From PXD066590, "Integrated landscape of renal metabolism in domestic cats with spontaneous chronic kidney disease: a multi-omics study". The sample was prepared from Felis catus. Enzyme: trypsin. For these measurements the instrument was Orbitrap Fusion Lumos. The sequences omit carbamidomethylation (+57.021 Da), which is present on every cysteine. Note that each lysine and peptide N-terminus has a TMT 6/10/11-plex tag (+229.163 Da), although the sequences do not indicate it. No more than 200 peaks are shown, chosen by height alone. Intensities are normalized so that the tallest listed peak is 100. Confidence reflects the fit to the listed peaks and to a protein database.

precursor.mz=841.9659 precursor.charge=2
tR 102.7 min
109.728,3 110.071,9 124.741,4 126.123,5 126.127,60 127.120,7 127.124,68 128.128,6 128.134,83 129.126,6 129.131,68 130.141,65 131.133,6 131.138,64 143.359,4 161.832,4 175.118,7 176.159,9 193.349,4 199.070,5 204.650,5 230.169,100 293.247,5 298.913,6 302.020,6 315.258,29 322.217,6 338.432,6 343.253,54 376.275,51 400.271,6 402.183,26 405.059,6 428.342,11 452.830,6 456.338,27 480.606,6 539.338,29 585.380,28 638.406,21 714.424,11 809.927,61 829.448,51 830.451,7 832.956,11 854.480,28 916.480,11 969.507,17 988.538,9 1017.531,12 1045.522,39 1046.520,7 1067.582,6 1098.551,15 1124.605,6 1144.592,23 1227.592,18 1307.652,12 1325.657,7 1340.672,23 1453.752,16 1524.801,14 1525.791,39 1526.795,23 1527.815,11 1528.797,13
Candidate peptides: {"LLEEDSEVYK": "99%"}
Molecular formula: C70[13C]8H125N13[15N]2O25
Monoisotopic mass: 1681.9180 Da
Mass error: -0.5 ppm
Backbone bonds with an ion: 9 of 9
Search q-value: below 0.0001
Order not fixed by the main ion series: none
Interpreted peaks: 126.123: reporter, 126.127: reporter, 127.120: reporter, 127.124: reporter, 128.128: reporter, 128.134: reporter, 129.126: reporter, 129.131: reporter, 130.141: reporter, 131.133: reporter, 131.138: reporter, 230.169: tag ion, 315.258: a1, 343.253: b1, 376.275: y1, 428.342: a2, 456.338: b2, 539.338: y2, 585.380: b3, 638.406: y3, 714.424: b4, 829.448: b5, 830.451: b5 iso1, 832.956: p-H2O++, 854.480: y5, 916.480: b6, 969.507: y6, 1017.531: a7, 1045.522: b7, 1046.520: b7 iso1, 1098.551: y7, 1144.592: b8, 1227.592: y8, 1307.652: b9, 1340.672: y9